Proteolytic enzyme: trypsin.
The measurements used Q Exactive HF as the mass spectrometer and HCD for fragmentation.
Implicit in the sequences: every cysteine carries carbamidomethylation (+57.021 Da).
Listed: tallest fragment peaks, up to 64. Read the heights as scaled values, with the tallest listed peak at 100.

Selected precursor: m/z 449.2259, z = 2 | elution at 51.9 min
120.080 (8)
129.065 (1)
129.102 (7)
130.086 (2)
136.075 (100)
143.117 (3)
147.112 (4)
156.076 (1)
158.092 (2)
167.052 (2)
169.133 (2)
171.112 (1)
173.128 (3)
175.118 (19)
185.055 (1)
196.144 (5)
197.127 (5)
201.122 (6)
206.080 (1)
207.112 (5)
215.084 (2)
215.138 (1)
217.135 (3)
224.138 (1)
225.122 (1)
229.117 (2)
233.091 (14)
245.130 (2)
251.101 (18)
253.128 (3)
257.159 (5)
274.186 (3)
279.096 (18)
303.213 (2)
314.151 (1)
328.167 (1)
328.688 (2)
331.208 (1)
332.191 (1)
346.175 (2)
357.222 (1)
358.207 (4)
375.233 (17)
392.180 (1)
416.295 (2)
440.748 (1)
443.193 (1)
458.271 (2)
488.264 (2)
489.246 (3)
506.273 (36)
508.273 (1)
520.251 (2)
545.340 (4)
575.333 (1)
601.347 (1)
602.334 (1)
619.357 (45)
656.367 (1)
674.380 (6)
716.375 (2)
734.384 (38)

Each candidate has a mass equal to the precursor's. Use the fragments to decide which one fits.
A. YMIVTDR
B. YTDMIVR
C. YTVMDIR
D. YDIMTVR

D fits best.

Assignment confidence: firm
Ions assigned: 175.12 (y(1)); 274.19 (y(2)); 375.23 (y(3)); 506.27 (y(4)); 619.36 (y(5)); 734.38 (y(6)); 279.10 (b(2)); 392.18 (b(3)); 158.09 (y(1)-NH3); 257.16 (y(2)-NH3); 357.22 (y(3)-H2O); 358.21 (y(3)-NH3); 488.26 (y(4)-H2O); 489.25 (y(4)-NH3); 245.13 (y(4)-NH3 2+); 601.35 (y(5)-H2O); 602.33 (y(5)-NH3); 716.38 (y(6)-H2O); 251.10 (a(2)); 173.13 (int TV-CO); 201.12 (int TV); 229.12 (int DI); 328.17 (int IMT-H2O); 346.18 (int IMT); 136.08 (immonium Y)